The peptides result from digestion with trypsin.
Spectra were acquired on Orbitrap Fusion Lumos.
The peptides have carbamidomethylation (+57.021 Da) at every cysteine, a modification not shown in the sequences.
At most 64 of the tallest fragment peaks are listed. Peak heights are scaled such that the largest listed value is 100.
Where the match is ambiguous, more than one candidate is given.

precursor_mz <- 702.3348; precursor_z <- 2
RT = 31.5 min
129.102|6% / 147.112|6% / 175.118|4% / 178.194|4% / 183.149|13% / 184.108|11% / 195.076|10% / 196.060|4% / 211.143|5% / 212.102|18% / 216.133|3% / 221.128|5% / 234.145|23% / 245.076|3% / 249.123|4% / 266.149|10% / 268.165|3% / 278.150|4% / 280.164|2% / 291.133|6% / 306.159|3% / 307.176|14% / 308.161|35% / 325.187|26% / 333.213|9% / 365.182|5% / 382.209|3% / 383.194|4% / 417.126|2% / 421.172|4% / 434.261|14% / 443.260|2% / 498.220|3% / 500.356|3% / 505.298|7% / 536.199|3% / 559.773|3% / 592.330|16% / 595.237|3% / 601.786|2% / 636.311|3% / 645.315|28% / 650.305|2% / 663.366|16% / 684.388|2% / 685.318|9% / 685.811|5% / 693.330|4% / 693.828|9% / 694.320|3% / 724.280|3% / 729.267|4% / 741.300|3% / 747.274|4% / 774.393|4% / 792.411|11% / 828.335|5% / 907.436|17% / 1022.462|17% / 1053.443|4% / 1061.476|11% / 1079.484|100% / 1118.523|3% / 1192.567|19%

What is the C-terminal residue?
Lysine, K.

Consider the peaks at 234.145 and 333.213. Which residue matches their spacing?
The gap is 99.068, which matches valine (V), residue mass 99.068.

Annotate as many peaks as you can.
147.11 y1 +K; 234.15 y2 +S; 333.21 y3 +V; 434.26 y4 +T; 505.30 y5 +A; 592.33 y6 +S; 663.37 y7 +A; 792.41 y8 +E; 907.44 y9 +D; 1022.46 y10 +D; 1079.48 y11 +G; 1192.57 y12 +L; 645.32 y13++ +P; 212.10 b2 +NP; 325.19 b3 +L; 382.21 b4 +G; 741.30 b7 +DDE; 129.10 y1-H2O; 216.13 y2-H2O; 774.39 y8-H2O; 1061.48 y11-H2O; 636.31 y13-H2O++; 195.08 b2-NH3; 307.18 b3-H2O; 308.16 b3-NH3; 365.18 b4-NH3; 595.24 b6-NH3; 724.28 b7-NH3; 1053.44 b11-H2O; 184.11 a2; 693.33 precursor-H2O++; 693.83 precursor-NH3++; 183.15 internal PL-CO; 211.14 internal PL; 245.08 internal DE; 268.17 internal PLG; 383.19 internal PLGD; 417.13 internal GDDE; 498.22 internal PLGDD

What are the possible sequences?
NPLGDDEASATVSK [0.99]

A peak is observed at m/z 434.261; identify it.
m/z 434.261 is labelled y4, which refers to the last 4 residues (TVSK), charge 1+.

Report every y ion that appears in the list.
y1, y2, y3, y4, y5, y6, y7, y8, y9, y10, y11, y12 and y13.

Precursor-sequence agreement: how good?
A theoretical m/z of 702.3361 puts the error at -1.8 ppm.